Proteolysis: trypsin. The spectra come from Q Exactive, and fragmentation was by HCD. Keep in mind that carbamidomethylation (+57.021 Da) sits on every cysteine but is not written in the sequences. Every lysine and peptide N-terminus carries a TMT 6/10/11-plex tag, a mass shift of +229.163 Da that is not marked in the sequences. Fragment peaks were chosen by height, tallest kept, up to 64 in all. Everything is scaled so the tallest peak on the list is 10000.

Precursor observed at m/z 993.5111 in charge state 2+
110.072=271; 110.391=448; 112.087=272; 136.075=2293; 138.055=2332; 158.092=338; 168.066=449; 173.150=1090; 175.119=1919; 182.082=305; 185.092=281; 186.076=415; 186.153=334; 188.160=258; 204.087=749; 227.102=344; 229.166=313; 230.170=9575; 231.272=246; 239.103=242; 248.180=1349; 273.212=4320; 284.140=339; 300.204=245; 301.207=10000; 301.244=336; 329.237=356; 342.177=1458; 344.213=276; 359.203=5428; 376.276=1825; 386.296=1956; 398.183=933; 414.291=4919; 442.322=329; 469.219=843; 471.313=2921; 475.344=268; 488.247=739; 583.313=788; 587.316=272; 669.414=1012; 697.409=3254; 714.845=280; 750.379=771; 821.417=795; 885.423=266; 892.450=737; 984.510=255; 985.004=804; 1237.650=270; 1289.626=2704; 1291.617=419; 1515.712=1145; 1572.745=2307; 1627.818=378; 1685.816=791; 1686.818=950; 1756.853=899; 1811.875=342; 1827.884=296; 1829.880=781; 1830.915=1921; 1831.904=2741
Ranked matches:
* AIGPEPWNAAYVEPSR	firm
Mods: only the fixed ones; Molecular formula: C88[13C]4H137N22[15N]O26; Calculated monoisotopic mass: 1985.0210 Da; Explained intensity: 75%; Precursor neutral mass: 1985.008 Da
Fragment ions:
110.072=271 (n/a); 110.391=448 (n/a); 112.087=272 (Imm-R-17); 136.075=2293 (Imm-Y); 138.055=2332 (n/a); 158.092=338 (y1-17); 168.066=449 (n/a); 173.150=1090 (n/a); 175.119=1919 (y1); 182.082=305 (n/a); 185.092=281 (internal-PS); 186.076=415 (n/a); 186.153=334 (n/a); 188.160=258 (n/a); 204.087=749 (n/a); 227.102=344 (internal-PE); 229.166=313 (n/a); 230.170=9575 (intact tag); 231.272=246 (n/a); 239.103=242 (n/a); 248.180=1349 (n/a); 273.212=4320 (a1); 284.140=339 (internal-PW); 300.204=245 (n/a); 301.207=10000 (b1); 301.244=336 (n/a); 329.237=356 (n/a); 342.177=1458 (y3-17); 344.213=276 (n/a); 359.203=5428 (y3); 376.276=1825 (n/a); 386.296=1956 (a2); 398.183=933 (internal-PWN); 414.291=4919 (b2); 442.322=329 (n/a); 469.219=843 (internal-PWNA); 471.313=2921 (b3); 475.344=268 (n/a); 488.247=739 (y4); 583.313=788 (n/a); 587.316=272 (y5); 669.414=1012 (a5); 697.409=3254 (b5); 714.845=280 (n/a); 750.379=771 (y6); 821.417=795 (y7); 885.423=266 (n/a); 892.450=737 (y8); 984.510=255 (precursor-18(2+)); 985.004=804 (precursor-17(2+)); 1237.650=270 (n/a); 1289.626=2704 (y11); 1291.617=419 (n/a); 1515.712=1145 (y13); 1572.745=2307 (y14); 1627.818=378 (b13); 1685.816=791 (y15); 1686.818=950 (y15+i); 1756.853=899 (n/a); 1811.875=342 (n/a); 1827.884=296 (n/a); 1829.880=781 (n/a); 1830.915=1921 (n/a); 1831.904=2741 (n/a)